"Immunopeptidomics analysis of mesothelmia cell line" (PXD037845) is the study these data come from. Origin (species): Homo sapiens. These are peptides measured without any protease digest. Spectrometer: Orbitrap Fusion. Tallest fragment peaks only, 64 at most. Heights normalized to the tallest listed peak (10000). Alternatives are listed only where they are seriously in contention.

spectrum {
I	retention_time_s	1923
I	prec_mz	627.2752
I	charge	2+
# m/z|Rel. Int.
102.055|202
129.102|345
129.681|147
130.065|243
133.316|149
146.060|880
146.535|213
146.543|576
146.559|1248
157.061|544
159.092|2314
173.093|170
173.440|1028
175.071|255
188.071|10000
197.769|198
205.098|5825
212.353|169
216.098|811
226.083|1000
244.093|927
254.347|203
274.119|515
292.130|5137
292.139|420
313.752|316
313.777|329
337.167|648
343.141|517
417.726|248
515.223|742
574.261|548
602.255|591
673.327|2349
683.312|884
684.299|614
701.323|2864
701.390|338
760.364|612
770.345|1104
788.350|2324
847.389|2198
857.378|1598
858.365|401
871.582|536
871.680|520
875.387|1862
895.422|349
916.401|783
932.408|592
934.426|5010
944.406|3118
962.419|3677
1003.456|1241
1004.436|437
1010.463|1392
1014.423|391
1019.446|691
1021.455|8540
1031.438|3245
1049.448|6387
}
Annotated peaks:
m/z 205.098: y1
m/z 292.130: y2
m/z 895.422: y8
m/z 1010.463: y9
m/z 244.093: b2
m/z 515.223: b4
m/z 602.255: b5
m/z 701.323: b6
m/z 788.350: b7
m/z 875.387: b8
m/z 962.419: b9
m/z 1049.448: b10
m/z 274.119: y2-H2O
m/z 226.083: b2-H2O
m/z 683.312: b6-H2O
m/z 684.299: b6-NH3
m/z 770.345: b7-H2O
m/z 857.378: b8-H2O
m/z 858.365: b8-NH3
m/z 944.406: b9-H2O
m/z 1031.438: b10-H2O
m/z 216.098: a2
m/z 574.261: a5
m/z 673.327: a6
m/z 760.364: a7
m/z 847.389: a8
m/z 934.426: a9
m/z 1021.455: a10
m/z 157.061: int(SS-H2O)
m/z 175.071: int(SS)
m/z 102.055: imm. E
m/z 159.092: imm. W
Candidate: NEDRSVSSSSW
Est. probability: 0.99
Chemical formula: C50H76N16O22
Protein match: Synphilin-1 (SNCAIP, Q9Y6H5)
Species: Homo sapiens